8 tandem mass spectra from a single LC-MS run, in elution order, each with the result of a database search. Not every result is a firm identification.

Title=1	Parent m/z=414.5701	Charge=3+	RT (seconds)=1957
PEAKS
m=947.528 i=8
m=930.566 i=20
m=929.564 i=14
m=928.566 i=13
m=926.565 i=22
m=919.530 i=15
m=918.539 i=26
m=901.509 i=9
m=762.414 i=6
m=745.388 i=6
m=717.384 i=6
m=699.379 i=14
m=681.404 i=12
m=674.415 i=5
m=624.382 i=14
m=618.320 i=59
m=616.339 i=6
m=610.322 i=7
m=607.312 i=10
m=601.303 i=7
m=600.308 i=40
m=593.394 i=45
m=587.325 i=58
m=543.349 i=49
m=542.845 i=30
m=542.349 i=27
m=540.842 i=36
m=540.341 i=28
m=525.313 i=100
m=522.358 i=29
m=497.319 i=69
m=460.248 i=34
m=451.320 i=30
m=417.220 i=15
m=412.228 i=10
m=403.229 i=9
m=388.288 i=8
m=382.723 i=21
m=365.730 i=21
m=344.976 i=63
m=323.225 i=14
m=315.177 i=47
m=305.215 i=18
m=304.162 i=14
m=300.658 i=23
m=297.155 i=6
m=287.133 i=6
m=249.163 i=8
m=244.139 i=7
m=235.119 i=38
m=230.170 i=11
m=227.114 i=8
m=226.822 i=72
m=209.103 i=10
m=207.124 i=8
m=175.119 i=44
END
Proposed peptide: SRAPLVGTGVER, secure, 99%
Mods: none | Source protein: DNA-directed RNA polymerase subunit beta (rpoB, Q6MJ09)
Assigned peaks:
175.119: y1+
227.114: b2-NH3+
244.139: b2+
287.133: y2-NH3+
300.658: y6-H2O++
304.162: y2+
315.177: b3+
382.723: b8-H2O++
403.229: y3+
412.228: b4+
460.248: y4+
497.319: a5+
525.313: b5+
600.308: y6-H2O+
618.320: y6+
624.382: b6+
681.404: b7+
699.379: y7-H2O+
717.384: y7+

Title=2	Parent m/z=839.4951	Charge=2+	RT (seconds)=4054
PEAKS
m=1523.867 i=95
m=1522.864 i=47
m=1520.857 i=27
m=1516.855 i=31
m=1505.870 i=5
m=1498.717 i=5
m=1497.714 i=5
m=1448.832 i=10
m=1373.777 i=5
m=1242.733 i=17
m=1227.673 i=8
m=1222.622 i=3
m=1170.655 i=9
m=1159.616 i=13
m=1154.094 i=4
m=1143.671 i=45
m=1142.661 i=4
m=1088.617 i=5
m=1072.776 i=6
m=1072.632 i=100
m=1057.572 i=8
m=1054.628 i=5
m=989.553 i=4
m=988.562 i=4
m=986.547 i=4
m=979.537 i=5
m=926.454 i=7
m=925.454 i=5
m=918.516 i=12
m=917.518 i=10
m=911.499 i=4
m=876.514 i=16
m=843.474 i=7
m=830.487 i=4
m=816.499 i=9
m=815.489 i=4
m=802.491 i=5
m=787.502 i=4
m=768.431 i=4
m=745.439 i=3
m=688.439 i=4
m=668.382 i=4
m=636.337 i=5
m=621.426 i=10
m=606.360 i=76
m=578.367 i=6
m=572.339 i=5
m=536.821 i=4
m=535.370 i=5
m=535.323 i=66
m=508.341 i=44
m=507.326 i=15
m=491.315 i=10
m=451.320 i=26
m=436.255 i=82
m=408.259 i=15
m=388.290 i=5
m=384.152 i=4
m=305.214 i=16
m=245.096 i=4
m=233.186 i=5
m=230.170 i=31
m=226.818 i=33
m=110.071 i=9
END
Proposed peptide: (+304.21)-MVAPVDGT(-18.01)IGK(+304.21), favoured, 80%; or (+304.21)-MVAPVD(-18.01)GTIGK(+304.21), outside chance, 10%
Assigned peaks for the leading candidate:
305.214: whole tag
408.259: a1+
436.255: b1+
451.320: y1+
491.315: y2-NH3+
507.326: a2+
508.341: y2+
535.323: b2+
536.821: y8++
572.339: y9++
578.367: a3+
606.360: b3+
621.426: y3+
830.487: precursor-H2O++
876.514: y6+
1054.628: y8-H2O+
1057.572: b8+
1072.632: y8+
1142.661: a9+
1143.671: y9+
1170.655: b9+
1227.673: b10+
1242.733: y10+

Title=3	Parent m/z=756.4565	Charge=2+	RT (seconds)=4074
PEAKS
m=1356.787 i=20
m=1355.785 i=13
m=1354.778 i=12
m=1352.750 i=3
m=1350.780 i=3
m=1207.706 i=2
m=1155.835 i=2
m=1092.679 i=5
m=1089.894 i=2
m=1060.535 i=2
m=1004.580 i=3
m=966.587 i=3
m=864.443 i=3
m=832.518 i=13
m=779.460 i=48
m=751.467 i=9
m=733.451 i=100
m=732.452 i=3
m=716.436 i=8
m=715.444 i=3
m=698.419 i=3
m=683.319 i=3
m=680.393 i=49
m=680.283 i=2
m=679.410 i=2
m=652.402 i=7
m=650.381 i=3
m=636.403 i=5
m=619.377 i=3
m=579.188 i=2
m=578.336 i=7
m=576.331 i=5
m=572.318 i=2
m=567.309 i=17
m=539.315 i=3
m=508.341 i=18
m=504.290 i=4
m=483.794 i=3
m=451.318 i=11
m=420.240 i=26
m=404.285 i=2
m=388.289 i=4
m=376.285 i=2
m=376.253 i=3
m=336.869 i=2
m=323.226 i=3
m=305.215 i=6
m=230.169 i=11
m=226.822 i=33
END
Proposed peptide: (+304.21)-N(+0.98)FLVPQGK(+304.21), secure, 99%
Mods: a TMTpro tag on the N-terminus, deamidation on N1 and a TMTpro tag on K8
Assigned peaks:
305.215: whole tag
420.240: b1+
451.318: y1+
508.341: y2+
539.315: a2+
567.309: b2+
619.377: y3-NH3+
636.403: y3+
652.402: a3+
680.393: b3+
715.444: y4-H2O+
716.436: y4-NH3+
733.451: y4+
751.467: a4+
779.460: b4+
832.518: y5+
1004.580: b6+
1092.679: y7+

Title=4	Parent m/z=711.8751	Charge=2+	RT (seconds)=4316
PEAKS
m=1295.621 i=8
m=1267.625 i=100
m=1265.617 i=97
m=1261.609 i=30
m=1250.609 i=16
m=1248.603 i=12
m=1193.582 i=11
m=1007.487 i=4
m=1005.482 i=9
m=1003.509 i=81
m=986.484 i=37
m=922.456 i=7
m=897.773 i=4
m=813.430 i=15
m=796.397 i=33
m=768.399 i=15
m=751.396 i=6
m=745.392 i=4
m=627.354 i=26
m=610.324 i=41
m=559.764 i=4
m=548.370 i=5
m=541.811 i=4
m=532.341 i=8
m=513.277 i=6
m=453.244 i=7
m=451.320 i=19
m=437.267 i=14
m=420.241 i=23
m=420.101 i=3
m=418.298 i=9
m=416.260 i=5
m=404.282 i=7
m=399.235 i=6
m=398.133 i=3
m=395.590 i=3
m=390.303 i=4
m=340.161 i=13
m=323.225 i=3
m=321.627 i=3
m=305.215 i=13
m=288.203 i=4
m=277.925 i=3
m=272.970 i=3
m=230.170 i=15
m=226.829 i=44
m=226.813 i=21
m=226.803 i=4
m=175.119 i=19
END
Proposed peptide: (+304.21)-DW(+3.99)WPNQLR, probable, 90%
Mods: a TMTpro tag on the N-terminus and oxidation to kynurenine on W2
Assigned peaks:
175.119: y1+
288.203: y2+
305.215: whole tag
340.161: int PNQ
399.235: y3-NH3+
416.260: y3+
420.241: b1+
453.244: int PNQL
513.277: y4-NH3+
610.324: b2+
627.354: y5+
768.399: a3+
796.397: b3+
813.430: y6+
986.484: y7-NH3+
1003.509: y7+
1007.487: b5+

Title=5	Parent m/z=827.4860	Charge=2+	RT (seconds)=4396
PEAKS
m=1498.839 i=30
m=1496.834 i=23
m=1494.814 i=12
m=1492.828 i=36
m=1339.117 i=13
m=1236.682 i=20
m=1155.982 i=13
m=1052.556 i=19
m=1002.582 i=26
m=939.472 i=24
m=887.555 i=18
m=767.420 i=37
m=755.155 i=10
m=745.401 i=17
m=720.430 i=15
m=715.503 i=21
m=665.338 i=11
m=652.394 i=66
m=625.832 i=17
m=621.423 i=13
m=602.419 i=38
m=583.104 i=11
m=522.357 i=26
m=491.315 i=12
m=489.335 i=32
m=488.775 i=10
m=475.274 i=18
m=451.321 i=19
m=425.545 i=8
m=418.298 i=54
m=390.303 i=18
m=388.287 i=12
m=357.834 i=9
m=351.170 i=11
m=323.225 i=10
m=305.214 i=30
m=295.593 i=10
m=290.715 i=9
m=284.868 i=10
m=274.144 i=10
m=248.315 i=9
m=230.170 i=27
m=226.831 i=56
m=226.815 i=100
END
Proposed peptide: (+304.21)-LALLGDN(+0.98)GSGK(+304.21), secure, 99%
Mods: a TMTpro tag on the N-terminus, deamidation on N7 and a TMTpro tag on K11 | Source protein: ABC transporter ATP-binding protein (Bd0995, Q6MP69)
Assigned peaks:
305.214: whole tag
390.303: a1+
418.298: b1+
451.321: y1+
489.335: b2+
491.315: y2-NH3+
602.419: b3+
652.394: y4+
715.503: b4+
767.420: y5+
887.555: b6+
939.472: y7+
1002.582: b7+
1052.556: y8+
1236.682: y10+

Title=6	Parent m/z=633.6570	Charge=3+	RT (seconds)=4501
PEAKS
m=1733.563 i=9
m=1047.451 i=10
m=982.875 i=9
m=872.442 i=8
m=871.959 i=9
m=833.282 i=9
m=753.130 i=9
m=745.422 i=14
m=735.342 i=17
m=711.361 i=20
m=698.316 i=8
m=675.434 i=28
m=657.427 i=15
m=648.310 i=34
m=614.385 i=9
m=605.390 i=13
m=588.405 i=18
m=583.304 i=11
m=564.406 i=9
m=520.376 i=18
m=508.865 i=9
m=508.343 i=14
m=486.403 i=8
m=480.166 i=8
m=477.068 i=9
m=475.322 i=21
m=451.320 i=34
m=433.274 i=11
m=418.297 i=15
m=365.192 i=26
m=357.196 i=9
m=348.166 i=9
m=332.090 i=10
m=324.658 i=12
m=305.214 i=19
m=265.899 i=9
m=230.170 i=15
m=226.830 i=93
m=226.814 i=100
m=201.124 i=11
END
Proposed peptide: (+304.21)-IGLSLDGGM(+15.99)SPADW(+3.99)R, probable, 90%
Mods: a TMTpro tag on the N-terminus, oxidation on M9 and oxidation to kynurenine on W14
Assigned peaks:
305.214: whole tag
324.658: y5++
348.166: y2-NH3+
365.192: y2+
418.297: b1+
475.322: b2+
588.405: b3+
648.310: y5+
657.427: b4-H2O+
675.434: b4+
735.342: y6+
1047.451: y10-CH4SO+

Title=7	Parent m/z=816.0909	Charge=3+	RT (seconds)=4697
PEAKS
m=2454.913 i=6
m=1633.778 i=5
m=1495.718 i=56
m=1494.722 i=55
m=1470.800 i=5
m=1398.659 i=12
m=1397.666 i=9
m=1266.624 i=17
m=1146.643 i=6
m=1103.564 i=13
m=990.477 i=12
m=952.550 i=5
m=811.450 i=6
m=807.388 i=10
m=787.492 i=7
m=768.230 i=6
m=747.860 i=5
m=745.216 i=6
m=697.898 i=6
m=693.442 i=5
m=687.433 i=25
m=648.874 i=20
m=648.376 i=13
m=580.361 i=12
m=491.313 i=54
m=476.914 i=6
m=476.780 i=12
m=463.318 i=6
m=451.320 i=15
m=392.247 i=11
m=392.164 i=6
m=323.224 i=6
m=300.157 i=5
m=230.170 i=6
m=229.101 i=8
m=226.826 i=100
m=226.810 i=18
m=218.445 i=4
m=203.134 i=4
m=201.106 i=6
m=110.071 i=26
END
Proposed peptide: (+304.21)-SVPVQHPMYID(-18.01)GQFVTWR, outside chance, 20%; or (+304.21)-SVPVQHPMYIDGQFVT(-18.01)WR, outside chance, 15%
Assigned peaks for the leading candidate:
110.071: imm H
201.106: int PM-CO
229.101: int PM
392.164: int PMY
392.247: b1+
463.318: a2+
476.780: b6++
491.313: b2+
687.433: b4+
747.860: y12++
807.388: y13-H2O++
952.550: b6+
990.477: y8+
1103.564: y9+
1266.624: y10+
1397.666: y11+
1398.659: y11+ isotope
1494.722: y12+
1495.718: y12+ isotope

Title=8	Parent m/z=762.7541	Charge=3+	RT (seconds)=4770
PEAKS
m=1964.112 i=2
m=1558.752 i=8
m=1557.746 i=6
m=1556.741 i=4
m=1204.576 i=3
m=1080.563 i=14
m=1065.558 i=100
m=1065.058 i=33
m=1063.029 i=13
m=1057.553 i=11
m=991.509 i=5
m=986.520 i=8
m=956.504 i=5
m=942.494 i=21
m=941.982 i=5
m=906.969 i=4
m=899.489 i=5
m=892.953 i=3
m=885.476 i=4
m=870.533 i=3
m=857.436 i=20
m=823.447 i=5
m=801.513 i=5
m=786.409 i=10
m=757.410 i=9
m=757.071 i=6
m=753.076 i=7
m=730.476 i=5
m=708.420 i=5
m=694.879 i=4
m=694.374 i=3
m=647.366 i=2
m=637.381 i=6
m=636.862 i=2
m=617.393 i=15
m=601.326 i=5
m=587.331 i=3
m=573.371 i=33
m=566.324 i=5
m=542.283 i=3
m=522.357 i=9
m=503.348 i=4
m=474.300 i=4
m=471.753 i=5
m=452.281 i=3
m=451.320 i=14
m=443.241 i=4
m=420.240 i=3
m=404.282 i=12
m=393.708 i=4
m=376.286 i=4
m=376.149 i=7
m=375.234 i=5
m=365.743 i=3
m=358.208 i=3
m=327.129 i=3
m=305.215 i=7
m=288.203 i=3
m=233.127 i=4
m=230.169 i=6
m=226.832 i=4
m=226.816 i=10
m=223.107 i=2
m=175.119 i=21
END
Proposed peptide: no reliable match

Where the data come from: enzyme=trypsin. Source instrument: Orbitrap Fusion Lumos.